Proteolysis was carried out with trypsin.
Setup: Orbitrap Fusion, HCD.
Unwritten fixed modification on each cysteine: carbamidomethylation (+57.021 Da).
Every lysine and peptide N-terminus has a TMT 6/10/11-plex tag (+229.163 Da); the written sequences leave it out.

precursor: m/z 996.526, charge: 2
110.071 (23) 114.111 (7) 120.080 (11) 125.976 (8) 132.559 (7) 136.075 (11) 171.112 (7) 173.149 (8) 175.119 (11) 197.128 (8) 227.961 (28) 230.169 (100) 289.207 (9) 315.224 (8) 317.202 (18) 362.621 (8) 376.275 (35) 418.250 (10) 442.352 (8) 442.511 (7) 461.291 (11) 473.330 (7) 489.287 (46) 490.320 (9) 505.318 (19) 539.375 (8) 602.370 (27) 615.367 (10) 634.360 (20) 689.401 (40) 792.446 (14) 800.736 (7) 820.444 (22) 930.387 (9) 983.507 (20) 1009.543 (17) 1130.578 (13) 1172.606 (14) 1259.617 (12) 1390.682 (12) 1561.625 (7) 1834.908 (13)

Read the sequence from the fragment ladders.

The uncharged mass of the precursor at m/z 996.526 (2+) is 1991.037 Da.

Here is the y series, read from the C-terminus and starting from water plus a proton (19.018):
y1 376.275: +357.257 = K(+229.16)
y2 505.318: +129.043 = E
y3 634.360: +129.042 = E
y? 1009.543: +375.183 = an unassigned stretch
y? 1172.606: +163.063 = Y
y? 1390.682: +218.076 = a gap that fits A + M(+15.99), or M + S (order open)
The last y ion falls 601.36 short of MH+, which corresponds to an unassigned stretch

Here is the b series, read from the N-terminus and starting from a proton (1.007):
b1 317.202: +316.195 = S with the terminal +229.16
b2 418.250: +101.048 = T
b3 489.287: +71.037 = A
b4 602.370: +113.083 = L/I
b5 689.401: +87.031 = S
b6 820.444: +131.043 = M
b7 983.507: +163.063 = Y
b8 1130.578: +147.071 = F
b9 1259.617: +129.039 = E

Given the precursor mass, the b ion at 1259.617 and the y ion at 634.360 break bonds that are 99.07 apart: V

With a calculated mass of 1991.033 Da, STAISMYFEVEEK is the matched peptide. Telling L from I takes more than these masses.

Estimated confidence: 99%
Peaks accounted for: whole tag 230.169, b3 489.287, b5 689.401, y1 376.275, b4 602.370, b6 820.444, b7 983.507, y3 634.360, y2 505.318, b1 317.202, y6 1009.543, y7 1172.606, a6 792.446, b8 1130.578, b9 1259.617, y9 1390.682, a3 461.291, imm. Y 136.075, imm. F 120.080, b2 418.250, a1 289.207